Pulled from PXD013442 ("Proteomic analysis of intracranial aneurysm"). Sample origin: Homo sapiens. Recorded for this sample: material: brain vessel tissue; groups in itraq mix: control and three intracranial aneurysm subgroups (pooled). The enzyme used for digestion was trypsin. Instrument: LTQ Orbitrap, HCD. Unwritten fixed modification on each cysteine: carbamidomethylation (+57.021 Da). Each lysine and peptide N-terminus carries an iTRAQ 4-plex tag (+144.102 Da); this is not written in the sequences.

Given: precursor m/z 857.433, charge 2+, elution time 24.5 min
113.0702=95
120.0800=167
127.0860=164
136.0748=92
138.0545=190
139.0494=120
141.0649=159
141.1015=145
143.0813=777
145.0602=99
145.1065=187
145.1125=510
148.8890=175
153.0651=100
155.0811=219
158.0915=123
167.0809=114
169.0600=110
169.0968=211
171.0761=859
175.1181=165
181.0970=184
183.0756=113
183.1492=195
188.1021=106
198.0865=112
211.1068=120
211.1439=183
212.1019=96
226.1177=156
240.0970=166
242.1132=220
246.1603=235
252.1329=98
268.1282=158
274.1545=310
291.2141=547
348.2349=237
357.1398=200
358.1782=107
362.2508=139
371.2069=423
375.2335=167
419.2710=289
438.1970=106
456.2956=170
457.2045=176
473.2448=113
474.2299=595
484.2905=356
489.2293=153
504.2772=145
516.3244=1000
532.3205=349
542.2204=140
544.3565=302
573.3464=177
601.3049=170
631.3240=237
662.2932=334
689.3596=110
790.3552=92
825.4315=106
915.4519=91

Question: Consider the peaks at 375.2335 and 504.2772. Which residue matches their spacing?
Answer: The difference is 129.0437, which corresponds to glutamate (E), residue mass 129.0426.

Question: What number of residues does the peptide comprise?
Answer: Peptide length = 14 residues.

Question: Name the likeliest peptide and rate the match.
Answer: EPIM[+15.9949]PAPGQEETVR
Probability: 0.99
Other possibilities: none

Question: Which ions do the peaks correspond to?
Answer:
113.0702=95 unknown
120.0800=167 unknown
127.0860=164 unknown
136.0748=92 unknown
138.0545=190 unknown
139.0494=120 unknown
141.0649=159 unknown
141.1015=145 unknown
143.0813=777 unknown
145.0602=99 unknown
145.1065=187 unknown
145.1125=510 unknown
148.8890=175 unknown
153.0651=100 unknown
155.0811=219 unknown
158.0915=123 y1-NH3
167.0809=114 unknown
169.0600=110 unknown
169.0968=211 unknown
171.0761=859 unknown
175.1181=165 y1
181.0970=184 unknown
183.0756=113 unknown
183.1492=195 unknown
188.1021=106 unknown
198.0865=112 unknown
211.1068=120 unknown
211.1439=183 unknown
212.1019=96 unknown
226.1177=156 unknown
240.0970=166 unknown
242.1132=220 unknown
246.1603=235 a1
252.1329=98 unknown
268.1282=158 unknown
274.1545=310 b1
291.2141=547 unknown
348.2349=237 unknown
357.1398=200 unknown
358.1782=107 unknown
362.2508=139 unknown
371.2069=423 b2
375.2335=167 y3
419.2710=289 unknown
438.1970=106 unknown
456.2956=170 a3
457.2045=176 unknown
473.2448=113 unknown
474.2299=595 unknown
484.2905=356 b3
489.2293=153 unknown
504.2772=145 y4
516.3244=1000 unknown
532.3205=349 unknown
542.2204=140 unknown
544.3565=302 unknown
573.3464=177 unknown
601.3049=170 unknown
631.3240=237 b4
662.2932=334 unknown
689.3596=110 unknown
790.3552=92 unknown
825.4315=106 precursor-CH4SO^2+
915.4519=91 y8

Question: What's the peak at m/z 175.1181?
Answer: The peak at m/z 175.1181 comes from y1, that is, the last residue (R), charge 1+.

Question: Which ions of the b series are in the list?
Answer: b1, b2, b3 and b4.